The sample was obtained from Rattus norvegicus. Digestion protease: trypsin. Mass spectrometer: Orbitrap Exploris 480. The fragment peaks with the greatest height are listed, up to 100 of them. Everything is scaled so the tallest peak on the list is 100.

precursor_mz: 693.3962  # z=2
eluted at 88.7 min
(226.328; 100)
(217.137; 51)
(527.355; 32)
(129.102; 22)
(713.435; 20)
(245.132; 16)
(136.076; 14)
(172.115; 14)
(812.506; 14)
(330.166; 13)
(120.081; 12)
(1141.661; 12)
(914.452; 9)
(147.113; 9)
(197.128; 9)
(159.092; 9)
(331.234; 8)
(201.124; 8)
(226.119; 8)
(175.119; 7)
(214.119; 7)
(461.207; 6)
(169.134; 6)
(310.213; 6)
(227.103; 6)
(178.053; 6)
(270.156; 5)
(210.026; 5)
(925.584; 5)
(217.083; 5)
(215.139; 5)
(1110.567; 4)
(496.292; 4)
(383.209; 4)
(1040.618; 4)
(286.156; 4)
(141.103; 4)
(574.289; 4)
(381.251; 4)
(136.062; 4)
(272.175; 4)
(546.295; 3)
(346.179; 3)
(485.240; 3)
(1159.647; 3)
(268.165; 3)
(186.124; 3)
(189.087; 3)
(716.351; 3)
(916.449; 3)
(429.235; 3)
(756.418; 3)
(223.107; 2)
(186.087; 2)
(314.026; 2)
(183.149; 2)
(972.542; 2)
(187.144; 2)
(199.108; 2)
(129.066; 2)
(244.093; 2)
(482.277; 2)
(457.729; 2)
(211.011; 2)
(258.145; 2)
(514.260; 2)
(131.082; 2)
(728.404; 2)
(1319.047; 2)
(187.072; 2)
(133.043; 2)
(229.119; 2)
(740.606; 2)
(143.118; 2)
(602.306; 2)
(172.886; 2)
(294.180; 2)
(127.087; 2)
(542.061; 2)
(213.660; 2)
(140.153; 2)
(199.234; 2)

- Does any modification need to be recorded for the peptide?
  No modifications to list.

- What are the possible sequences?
  MLTDIVWPVIAK
Certainty: 0.99
Could also be: nothing close

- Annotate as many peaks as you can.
  129.102 y1-H2O | 147.113 y1 | 159.092 immonium W | 201.124 y2-NH3 | 217.137 a2 | 245.132 b2 | 310.213 internal-PVI | 330.166 internal-LTD | 331.234 y3 | 346.179 b3 | 381.251 internal-PVIA | 383.209 internal-VWP | 429.235 internal-TDIV | 461.207 b4 | 482.277 internal-VWPV | 496.292 internal-IVWP | 527.355 y5 | 546.295 a5 | 574.289 b5 | 713.435 y6 | 812.506 y7 | 925.584 y8 | 1040.618 y9 | 1141.661 y10

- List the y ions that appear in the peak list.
  y1, y3, y5, y6, y7, y8, y9 and y10.

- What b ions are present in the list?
  b2, b3, b4 and b5.

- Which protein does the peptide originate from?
  Bifunctional coenzyme A synthase (Coasy, Q5XIA5), residues 438 to 449.

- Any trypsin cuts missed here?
  Missed cleavages: none.